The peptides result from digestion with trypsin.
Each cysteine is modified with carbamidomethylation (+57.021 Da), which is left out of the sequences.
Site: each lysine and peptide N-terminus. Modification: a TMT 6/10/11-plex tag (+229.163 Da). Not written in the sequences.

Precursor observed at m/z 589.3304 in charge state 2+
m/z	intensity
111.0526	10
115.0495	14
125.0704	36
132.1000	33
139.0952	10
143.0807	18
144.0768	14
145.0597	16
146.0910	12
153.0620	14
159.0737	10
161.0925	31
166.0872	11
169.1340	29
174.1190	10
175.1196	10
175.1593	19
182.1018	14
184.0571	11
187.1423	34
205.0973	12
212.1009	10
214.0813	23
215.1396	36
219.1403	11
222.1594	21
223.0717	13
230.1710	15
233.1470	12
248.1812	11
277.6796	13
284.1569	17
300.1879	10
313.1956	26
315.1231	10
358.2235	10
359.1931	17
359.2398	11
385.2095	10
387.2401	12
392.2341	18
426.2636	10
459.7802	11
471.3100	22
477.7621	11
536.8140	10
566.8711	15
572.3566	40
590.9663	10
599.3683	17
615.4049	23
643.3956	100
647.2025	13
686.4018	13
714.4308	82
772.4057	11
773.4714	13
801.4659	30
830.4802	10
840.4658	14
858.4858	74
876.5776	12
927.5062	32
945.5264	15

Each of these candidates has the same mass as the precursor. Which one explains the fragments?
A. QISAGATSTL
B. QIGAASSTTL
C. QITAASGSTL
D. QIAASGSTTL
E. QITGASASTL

C - QITAASGSTL.

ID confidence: secure, 99%
What each peak is:
- 132.10: y(1)
- 143.08: internal AA
- 145.06: internal SG
- 159.07: internal AS
- 215.14: y(2)-H2O
- 230.17: whole tag
- 233.15: y(2)
- 358.22: b(1)
- 359.19: y(4)-H2O
- 471.31: b(2)
- 572.36: b(3)
- 643.40: b(4)
- 714.43: b(5)
- 773.47: a(6)
- 801.47: b(6)
- 840.47: b(7)-H2O
- 858.49: b(7)
- 927.51: b(8)-H2O
- 945.53: b(8)